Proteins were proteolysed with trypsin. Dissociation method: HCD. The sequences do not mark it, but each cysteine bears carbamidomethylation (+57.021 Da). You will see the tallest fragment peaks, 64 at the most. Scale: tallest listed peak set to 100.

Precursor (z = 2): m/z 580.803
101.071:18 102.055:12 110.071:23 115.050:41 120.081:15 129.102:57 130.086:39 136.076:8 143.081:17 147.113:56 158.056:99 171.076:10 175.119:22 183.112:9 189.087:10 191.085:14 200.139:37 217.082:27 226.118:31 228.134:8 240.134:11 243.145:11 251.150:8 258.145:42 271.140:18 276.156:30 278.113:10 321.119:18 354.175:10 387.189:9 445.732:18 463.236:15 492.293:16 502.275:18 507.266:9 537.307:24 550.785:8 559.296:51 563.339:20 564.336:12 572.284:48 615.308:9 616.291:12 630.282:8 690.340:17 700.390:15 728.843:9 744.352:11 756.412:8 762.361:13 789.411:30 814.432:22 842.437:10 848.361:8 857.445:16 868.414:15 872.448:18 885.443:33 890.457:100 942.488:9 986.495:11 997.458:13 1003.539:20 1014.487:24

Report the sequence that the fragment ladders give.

The precursor has m/z 580.803 and charge 2+, which gives a neutral mass of 1159.591 Da.

y series read C-terminus first; origin at water plus a proton (19.018):
y1 147.113: +128.095 = K
y2 276.156: +129.043 = E
y(n) 690.340: +414.184 = unidentified residues
y(n) 789.411: +99.071 = V
y(n) 890.457: +101.046 = T
y(n) 1003.539: +113.082 = L/I
How far from the last y ion to MH+? 157.06 = N with the terminal +43.01

b ions in order from the N-terminus, measured from a proton (1.007):
b1 158.056: +157.049 = N with the terminal +43.01
b2 271.140: +113.084 = L/I
b(n) 885.443: +614.303 = unidentified residues
b(n) 1014.487: +129.044 = E
Going from the last b ion to the whole peptide (MH+ minus water): 128.10 = K

The steps fix [+43.0058]-NLTV[414.184 Da]EK, where a mass stands for residues that they leave open. Leu and Ile weigh the same, so both are written L.

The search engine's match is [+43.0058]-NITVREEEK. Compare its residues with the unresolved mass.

REE weighs 414.186, for the gap of 414.184.
Calculated mass 1159.583 Da; observed 1159.591 Da.

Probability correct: 0.99
Peaks accounted for: 102.055 imm. E, 129.102 y1-H2O, 130.086 y1-NH3, 147.113 y1, 158.056 b1, 243.145 a2, 258.145 y2-H2O, 271.140 b2, 276.156 y2, 354.175 b3-H2O, 387.189 y3-H2O, 445.732 y7²⁺, 502.275 y8²⁺, 572.284 precursor-NH3²⁺, 690.340 y5, 789.411 y6, 857.445 a7, 868.414 b7-NH3, 872.448 y7-H2O, 885.443 b7, 890.457 y7, 986.495 a8, 997.458 b8-NH3, 1003.539 y8, 1014.487 b8
Probably mixed in: SMQNHAAVFR/2 at m/z 580.79, with 175.119 y1, 492.293 y4, 700.390 y6, 814.432 y7, 942.488 y8